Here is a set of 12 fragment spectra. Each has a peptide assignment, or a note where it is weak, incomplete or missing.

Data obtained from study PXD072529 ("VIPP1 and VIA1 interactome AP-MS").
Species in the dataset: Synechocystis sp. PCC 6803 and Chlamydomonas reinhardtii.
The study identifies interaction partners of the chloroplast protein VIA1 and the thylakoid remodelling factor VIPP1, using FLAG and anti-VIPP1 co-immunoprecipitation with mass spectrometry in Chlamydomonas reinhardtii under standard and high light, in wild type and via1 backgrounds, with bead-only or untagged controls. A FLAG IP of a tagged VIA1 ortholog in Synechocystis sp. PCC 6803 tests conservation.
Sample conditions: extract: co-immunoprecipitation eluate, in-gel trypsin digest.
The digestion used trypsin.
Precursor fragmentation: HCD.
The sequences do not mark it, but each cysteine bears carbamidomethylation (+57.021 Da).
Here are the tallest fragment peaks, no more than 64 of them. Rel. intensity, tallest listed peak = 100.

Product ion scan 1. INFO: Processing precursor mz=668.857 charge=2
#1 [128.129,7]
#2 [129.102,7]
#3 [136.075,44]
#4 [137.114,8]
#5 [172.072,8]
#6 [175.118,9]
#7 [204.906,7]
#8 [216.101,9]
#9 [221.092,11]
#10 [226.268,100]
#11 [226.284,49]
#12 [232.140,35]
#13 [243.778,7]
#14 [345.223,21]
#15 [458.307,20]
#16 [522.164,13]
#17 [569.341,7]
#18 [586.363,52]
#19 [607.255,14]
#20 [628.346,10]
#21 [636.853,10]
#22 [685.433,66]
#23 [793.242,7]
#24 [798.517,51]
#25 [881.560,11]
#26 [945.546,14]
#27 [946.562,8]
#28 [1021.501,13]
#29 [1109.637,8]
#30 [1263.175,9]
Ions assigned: Y immonium 136.075, internal-GN 172.072, y1 175.118, b2 221.092, y2 232.140, y3 345.223, y4 458.307, b5-NH3 522.164, y5-NH3 569.341, y5 586.363, precursor-CH4SO^2 636.853, y6 685.433, y7 798.517, y8-CH4SO 881.560, y8 945.546, y11-CH4SO 1109.637
Assignment: YGGNM(+15.99)LVQLLGR, near certain, 99%
Intensity explained: 60%; Protein match: Translocon Sec61/SecY plug domain-containing protein (CHLRE_03g171350v5, A8IEL6); Location: 314-325

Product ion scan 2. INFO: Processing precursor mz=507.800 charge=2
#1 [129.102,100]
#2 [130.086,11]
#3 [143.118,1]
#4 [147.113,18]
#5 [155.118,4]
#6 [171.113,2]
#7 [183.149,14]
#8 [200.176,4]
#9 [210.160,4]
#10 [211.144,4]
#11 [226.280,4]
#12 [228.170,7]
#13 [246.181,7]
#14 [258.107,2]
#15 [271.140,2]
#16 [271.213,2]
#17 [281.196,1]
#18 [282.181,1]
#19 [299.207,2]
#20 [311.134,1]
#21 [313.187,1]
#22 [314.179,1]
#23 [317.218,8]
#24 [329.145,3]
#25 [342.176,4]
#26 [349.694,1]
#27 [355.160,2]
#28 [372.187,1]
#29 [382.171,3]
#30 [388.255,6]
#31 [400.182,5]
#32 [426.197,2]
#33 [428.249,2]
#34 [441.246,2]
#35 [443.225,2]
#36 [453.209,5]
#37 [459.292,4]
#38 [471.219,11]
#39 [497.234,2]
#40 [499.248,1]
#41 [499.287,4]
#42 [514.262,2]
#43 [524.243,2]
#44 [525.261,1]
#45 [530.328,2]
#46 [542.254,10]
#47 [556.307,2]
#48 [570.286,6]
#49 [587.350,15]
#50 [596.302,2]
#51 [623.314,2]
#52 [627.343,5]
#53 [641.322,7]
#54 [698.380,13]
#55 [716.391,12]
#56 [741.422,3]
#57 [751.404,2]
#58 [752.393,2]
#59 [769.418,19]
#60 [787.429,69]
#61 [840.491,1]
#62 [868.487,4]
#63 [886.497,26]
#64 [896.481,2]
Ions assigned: y1-H2O 129.102, y1-NH3 130.086, internal-VA-CO 143.118, y1 147.113, internal-VA 171.113, a2 200.176, b2-H2O 210.160, b2-NH3 211.144, b2 228.170, y2 246.181, internal-AEG 258.107, internal-GAAA 271.140, a3 271.213, b3-H2O 281.196, b3-NH3 282.181, b3 299.207, internal-AAAV 313.187, b7^2 314.179, y3 317.218, internal-AEGA 329.145, b8^2 349.694, y4 388.255, b4 428.249, y5 459.292, precursor-NH3^2 499.287, y6 530.328, b6 556.307, y7 587.350, b7 627.343, b8 698.380, y8 716.391, a9 741.422, b9-H2O 751.404, b9-NH3 752.393, b9 769.418, y9 787.429, a10 840.491, b10 868.487, y10 886.497
Assignment: KVAEGAAAAVK, near certain, 99%
Intensity explained: 79%; Protein match: TROVE domain-containing protein (CHLRE_17g725750v5, A0A2K3CQL0); Location: 269-279

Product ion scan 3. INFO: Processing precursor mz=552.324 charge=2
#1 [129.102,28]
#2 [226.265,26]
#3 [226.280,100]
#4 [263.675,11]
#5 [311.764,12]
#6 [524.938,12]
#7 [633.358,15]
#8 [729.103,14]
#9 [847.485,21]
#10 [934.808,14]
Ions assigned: y1-H2O 129.102, y6 633.358, y8 847.485
Assignment: KQTIANVTTK, toss-up, 60%

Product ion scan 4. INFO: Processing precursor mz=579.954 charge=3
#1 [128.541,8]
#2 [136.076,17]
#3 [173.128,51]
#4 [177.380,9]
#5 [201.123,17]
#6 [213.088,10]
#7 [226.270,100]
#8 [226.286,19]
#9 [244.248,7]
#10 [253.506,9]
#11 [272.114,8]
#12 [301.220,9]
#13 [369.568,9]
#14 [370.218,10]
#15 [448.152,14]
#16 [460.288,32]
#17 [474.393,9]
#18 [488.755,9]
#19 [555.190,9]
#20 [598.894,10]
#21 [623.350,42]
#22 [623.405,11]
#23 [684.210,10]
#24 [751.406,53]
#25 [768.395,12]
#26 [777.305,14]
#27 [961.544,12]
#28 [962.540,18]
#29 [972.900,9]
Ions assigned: Y immonium 136.076, a2 173.128, b2 201.123, internal-DP 213.088, internal-TCAD 448.152, y4 460.288, y5 623.350, y6 751.406, b7 777.305, y8 961.544
Assignment: SLETCADPLQYATLR, very likely, 90%
Intensity explained: 48%; Protein match: isoleucine--tRNA ligase (CHLRE_16g651750v5, A8J9F3); Location: 899-913

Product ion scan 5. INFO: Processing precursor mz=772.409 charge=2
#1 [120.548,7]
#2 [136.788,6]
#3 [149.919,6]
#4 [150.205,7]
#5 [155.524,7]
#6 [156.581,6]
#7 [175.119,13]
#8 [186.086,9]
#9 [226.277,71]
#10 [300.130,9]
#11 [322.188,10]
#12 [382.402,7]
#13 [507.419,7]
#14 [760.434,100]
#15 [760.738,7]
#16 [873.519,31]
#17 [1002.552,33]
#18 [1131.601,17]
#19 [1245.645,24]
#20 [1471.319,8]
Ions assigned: y1 175.119, internal-GQ 186.086, internal-GQN 300.130, y2 322.188, y6 760.434, y7 873.519, y8 1002.552, y9 1131.601, y10 1245.645
Assignment: LGQNEELPEVIFR, near certain, 99%
Intensity explained: 64%; Protein match: Uncharacterized protein (CHLRE_12g511400v5, A0A2K3D2J1); Location: 124-136

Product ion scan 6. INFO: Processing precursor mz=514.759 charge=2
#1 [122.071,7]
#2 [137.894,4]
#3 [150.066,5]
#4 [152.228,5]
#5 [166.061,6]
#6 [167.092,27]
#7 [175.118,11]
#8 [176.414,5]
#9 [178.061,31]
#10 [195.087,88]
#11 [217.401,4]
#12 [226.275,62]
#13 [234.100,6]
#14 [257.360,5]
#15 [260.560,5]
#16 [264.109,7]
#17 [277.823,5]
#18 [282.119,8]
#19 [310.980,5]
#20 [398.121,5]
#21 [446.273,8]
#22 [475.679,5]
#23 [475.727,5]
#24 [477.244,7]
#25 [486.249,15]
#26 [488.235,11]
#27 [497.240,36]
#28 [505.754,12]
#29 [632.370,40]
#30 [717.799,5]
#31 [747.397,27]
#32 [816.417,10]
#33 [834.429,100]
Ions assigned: a2 167.092, y1 175.118, b2 195.087, b3-H2O 264.109, b3 282.119, y4 446.273, y9-H2O^2 477.244, y9^2 486.249, precursor-H2O^2 505.754, y6 632.370, y7 747.397, y8-H2O 816.417, y8 834.429
Assignment: GHSDSVTGLR, near certain, 99%
Intensity explained: 62%; Protein match: Uncharacterized protein (CHLRE_06g255400v5, A0A2K3DMA3); Location: 237-246

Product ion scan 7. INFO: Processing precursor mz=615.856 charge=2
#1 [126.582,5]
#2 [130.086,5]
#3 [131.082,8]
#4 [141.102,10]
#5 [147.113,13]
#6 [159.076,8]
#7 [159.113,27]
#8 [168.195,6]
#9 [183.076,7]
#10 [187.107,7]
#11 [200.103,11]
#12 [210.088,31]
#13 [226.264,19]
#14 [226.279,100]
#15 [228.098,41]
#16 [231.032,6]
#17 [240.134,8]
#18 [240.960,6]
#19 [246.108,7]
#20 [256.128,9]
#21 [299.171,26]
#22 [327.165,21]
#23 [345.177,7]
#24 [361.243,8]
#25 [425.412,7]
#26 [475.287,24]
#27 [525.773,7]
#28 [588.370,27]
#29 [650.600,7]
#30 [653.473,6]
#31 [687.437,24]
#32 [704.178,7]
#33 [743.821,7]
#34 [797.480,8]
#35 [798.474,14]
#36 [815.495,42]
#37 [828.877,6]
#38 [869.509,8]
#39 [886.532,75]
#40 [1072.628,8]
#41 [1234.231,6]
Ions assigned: y1-NH3 130.086, a2 131.082, y1 147.113, b2 159.076, internal-SV-CO 159.113, internal-SV 187.107, internal-AQ 200.103, b3-H2O 228.098, b3 246.108, internal-VAQ 299.171, b4-H2O 327.165, b4 345.177, y3 361.243, y4 475.287, y5 588.370, y6 687.437, y7-H2O 797.480, y7-NH3 798.474, y7 815.495, y8-NH3 869.509, y8 886.532, y10 1072.628
Assignment: ASSVAQVLNTLK, near certain, 99%
Intensity explained: 62%; Protein match: ATP synthase subunit alpha, chloroplastic (atpA, P26526); Location: 203-214

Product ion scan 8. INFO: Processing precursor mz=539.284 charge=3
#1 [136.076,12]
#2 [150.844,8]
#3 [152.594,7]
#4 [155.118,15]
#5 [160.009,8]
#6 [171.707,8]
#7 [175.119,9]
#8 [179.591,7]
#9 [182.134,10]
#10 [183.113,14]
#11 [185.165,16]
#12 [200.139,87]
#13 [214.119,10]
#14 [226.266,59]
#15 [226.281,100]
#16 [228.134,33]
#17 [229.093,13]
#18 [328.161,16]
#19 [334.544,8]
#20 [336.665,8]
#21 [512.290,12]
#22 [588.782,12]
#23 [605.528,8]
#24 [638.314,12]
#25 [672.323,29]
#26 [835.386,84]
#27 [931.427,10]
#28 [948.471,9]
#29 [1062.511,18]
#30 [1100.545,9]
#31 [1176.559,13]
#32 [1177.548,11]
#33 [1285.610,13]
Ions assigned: Y immonium 136.076, y1 175.119, a2 200.139, internal-VN 214.119, b2 228.134, internal-NN 229.093, internal-VNN 328.161, y5^2 336.665, y4 512.290, y9^2 588.782, y10^2 638.314, y5 672.323, y6 835.386, y7 948.471, y8 1062.511, y9 1176.559
Assignment: NLIVNNIYCLSHR, near certain, 99%
Intensity explained: 55%; Protein match: DNA-directed RNA polymerase subunit (rpoC1, A0A218N8D6); Location: 1206-1218

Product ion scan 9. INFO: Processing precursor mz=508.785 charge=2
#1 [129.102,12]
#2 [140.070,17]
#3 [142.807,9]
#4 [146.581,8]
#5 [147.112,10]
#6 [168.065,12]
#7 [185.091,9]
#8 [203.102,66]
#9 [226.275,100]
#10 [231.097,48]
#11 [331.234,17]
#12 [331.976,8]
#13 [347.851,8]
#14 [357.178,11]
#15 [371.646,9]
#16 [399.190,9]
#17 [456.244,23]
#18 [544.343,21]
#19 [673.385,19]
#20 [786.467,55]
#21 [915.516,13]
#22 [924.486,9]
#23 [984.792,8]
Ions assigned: y1-H2O 129.102, y1 147.112, a2 203.102, b2 231.097, y3 331.234, internal-LEN 357.178, internal-LENV 456.244, y5 544.343, y6 673.385, y7 786.467, y8 915.516
Assignment: TELENVIAK, near certain, 99%
Intensity explained: 59%; Protein match: Golgi apparatus protein 1 (CHLRE_01g005050v5, A8JFZ2); Location: 281-289

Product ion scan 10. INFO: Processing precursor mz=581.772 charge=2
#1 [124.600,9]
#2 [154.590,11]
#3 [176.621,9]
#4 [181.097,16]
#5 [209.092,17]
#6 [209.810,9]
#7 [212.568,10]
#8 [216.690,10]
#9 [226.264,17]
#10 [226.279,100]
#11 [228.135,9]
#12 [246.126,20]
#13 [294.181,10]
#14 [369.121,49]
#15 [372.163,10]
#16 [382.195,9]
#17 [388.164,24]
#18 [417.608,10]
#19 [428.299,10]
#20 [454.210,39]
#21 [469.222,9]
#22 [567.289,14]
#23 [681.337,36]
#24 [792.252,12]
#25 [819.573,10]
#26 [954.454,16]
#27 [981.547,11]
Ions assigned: a2 181.097, b2 209.092, internal-LN 228.135, y2 294.181, b3 369.121, internal-CLN 388.164, y3 454.210, y4 567.289, y5 681.337, y7 954.454
Assignment: (-17.03)-QPCLNICFK, near certain, 99%
Intensity explained: 45%; Protein match: DNA-directed RNA polymerase subunit beta'' (rpoC2, Q7PCJ6); Location: 1949-1957

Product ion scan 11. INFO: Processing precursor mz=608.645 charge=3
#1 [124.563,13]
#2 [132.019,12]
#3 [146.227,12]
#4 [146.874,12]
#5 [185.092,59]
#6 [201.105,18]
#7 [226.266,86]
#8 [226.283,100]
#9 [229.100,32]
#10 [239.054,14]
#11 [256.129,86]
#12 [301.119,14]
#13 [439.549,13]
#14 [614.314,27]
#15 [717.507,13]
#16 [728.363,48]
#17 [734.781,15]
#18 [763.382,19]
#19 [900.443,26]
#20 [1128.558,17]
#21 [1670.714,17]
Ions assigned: b2 185.092, internal-PM-CO 201.105, internal-PM 229.100, b3 256.129, y11^2 614.314, y13^2 728.363, y7 763.382, y8 900.443, y10 1128.558
Assignment: (+42.01)-AAAIPMVEVHSIETGEK, very likely, 90%
Intensity explained: 51%; Protein match: Large ribosomal subunit protein uL4 C-terminal domain-containing protein (CHLRE_09g397697v5, A8J0I0); Location: 2-18

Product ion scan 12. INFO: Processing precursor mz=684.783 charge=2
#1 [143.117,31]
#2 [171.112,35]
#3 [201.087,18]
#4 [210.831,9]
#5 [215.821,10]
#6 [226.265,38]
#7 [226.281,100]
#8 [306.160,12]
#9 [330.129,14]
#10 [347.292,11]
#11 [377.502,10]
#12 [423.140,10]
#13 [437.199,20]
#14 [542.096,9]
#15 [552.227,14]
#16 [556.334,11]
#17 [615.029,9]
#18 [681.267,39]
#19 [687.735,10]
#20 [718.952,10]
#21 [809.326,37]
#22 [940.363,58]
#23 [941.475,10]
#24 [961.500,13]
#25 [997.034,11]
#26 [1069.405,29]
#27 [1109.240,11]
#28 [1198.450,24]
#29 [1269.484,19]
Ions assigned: a2 143.117, b2 171.112, internal-AE 201.087, y2 306.160, internal-AEE 330.129, y3 437.199, y4 552.227, y5 681.267, y6 809.326, y7 940.363, y8 1069.405, y9 1198.450, y10 1269.484
Assignment: VAEEMQEDMMR, near certain, 99%
Intensity explained: 55%; Protein match: Uncharacterized protein (CHLRE_11g468050v5, A0A2K3D836); Location: 155-165